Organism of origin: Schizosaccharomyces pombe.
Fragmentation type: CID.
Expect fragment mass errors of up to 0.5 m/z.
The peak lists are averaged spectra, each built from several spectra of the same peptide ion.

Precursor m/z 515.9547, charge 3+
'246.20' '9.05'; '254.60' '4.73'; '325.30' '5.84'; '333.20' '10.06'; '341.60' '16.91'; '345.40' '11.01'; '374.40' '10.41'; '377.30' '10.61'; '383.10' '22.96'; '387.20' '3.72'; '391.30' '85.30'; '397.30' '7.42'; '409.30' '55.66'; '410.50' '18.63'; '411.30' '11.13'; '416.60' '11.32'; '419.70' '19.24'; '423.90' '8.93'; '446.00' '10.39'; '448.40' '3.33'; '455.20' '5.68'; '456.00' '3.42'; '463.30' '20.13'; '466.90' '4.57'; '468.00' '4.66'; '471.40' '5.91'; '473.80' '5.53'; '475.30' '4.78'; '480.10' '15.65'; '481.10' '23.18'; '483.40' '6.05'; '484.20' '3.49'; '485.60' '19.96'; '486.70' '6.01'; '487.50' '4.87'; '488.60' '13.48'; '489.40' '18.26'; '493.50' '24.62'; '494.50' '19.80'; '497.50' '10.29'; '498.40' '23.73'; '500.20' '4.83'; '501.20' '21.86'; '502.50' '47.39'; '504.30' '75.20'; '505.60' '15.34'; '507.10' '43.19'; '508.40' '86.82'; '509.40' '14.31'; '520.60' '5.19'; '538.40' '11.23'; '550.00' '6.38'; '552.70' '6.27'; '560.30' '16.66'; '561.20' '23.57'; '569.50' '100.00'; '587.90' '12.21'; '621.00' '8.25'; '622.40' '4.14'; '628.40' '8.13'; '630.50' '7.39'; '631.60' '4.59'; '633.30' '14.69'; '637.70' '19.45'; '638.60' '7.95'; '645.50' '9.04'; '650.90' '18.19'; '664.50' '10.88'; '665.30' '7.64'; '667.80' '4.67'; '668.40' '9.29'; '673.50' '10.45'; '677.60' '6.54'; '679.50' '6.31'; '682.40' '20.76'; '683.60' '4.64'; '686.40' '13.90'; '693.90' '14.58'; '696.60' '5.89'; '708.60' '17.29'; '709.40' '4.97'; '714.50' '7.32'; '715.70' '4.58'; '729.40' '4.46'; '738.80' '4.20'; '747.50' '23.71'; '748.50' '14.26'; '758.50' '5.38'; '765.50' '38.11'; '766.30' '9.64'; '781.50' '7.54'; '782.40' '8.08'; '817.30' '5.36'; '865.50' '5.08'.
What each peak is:
246.20 → y2
391.30 → b7²⁺ or y3-H2O
409.30 → y3
419.70 → b8²⁺
463.30 → b9²⁺
508.40 → y4
509.40 → y4 13C
569.50 → b11²⁺
650.90 → b12²⁺
682.40 → b6
683.60 → b6 13C
686.40 → b13²⁺
708.60 → y6
709.40 → y6 13C
765.50 → y7
781.50 → b7
Interpretation: SRPNLNVGSLVYAR (confidence 99%)
Chemical formula: C67H112N22O20
Protein: Exosome complex component rrp40 (rrp40, O13903)
Location: 116-129
Order taken from the database: S1-N6